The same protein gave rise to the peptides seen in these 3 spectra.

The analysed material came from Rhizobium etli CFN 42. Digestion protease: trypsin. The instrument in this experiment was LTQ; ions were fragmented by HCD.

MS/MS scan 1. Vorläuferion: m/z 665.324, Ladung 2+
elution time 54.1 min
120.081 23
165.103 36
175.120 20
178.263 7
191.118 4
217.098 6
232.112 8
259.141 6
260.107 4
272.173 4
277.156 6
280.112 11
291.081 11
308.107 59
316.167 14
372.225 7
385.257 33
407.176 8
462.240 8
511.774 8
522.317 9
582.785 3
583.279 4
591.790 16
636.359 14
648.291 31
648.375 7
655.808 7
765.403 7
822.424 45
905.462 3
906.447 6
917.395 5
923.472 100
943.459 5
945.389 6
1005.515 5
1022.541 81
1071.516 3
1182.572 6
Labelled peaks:
- 120.081: imm. F
- 175.120: y1
- 232.112: internal-C[Carbamidomethyl]V-CO
- 260.107: internal-C[Carbamidomethyl]V
- 280.112: a2
- 308.107: b2
- 385.257: y3
- 407.176: b3
- 462.240: y8++
- 511.774: y9++
- 522.317: y4
- 582.785: y10-H2O++
- 583.279: y10-NH3++
- 591.790: y10++
- 636.359: y5
- 765.403: y6
- 822.424: y7
- 905.462: y8-H2O
- 906.447: y8-NH3
- 917.395: a8
- 923.472: y8
- 945.389: b8
- 1005.515: y9-NH3
- 1022.541: y9
- 1182.572: y10
Putative peptide: FC[Carbamidomethyl]VTGENHPIR [secure, 99%]

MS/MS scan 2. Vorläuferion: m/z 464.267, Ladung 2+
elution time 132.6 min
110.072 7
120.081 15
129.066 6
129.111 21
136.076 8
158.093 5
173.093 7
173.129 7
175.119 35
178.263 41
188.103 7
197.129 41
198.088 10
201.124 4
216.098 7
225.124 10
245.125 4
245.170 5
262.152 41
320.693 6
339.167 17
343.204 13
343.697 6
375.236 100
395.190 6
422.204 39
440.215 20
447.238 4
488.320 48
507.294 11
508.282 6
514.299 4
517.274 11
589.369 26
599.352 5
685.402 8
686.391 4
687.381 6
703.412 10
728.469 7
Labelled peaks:
- 158.093: y1-NH3
- 173.129: internal-LS-CO
- 175.119: y1
- 188.103: internal-NT-CO
- 197.129: a2
- 198.088: internal-NT-H2O
- 201.124: internal-LS
- 216.098: internal-NT
- 225.124: b2
- 245.125: y2-NH3
- 262.152: y2
- 339.167: b3
- 343.204: y6-H2O++
- 343.697: y6-NH3++
- 375.236: y3
- 422.204: b4-H2O
- 440.215: b4
- 488.320: y4
- 589.369: y5
- 685.402: y6-H2O
- 686.391: y6-NH3
- 703.412: y6
Putative peptide: [Gln->pyro-Glu]-QINTILSR [secure, 99%]

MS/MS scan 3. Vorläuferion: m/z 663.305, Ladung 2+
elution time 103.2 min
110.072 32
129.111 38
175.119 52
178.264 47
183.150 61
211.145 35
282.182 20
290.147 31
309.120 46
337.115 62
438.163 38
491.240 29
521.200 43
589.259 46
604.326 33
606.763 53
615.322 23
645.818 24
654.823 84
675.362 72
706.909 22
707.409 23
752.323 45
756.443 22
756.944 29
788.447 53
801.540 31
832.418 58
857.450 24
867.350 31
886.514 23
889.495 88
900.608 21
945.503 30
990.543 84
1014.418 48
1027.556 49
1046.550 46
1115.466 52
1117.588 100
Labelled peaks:
- 175.119: y1
- 183.150: a2
- 211.145: b2
- 290.147: y2
- 589.259: y5
- 606.763: y10++
- 752.323: y6
- 867.350: y7
- 1014.418: y8
- 1115.466: y9
Putative peptide: IPTFDYPSDDR [secure, 99%]

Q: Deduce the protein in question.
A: Conjugal transfer protein E (trbE, Q2K2Q9).

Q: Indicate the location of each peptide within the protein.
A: QINTILSR (61-68), IPTFDYPSDDR (82-92), FCVTGENHPIR (206-216).

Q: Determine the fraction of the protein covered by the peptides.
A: In residues: 30 of 818, or 4%.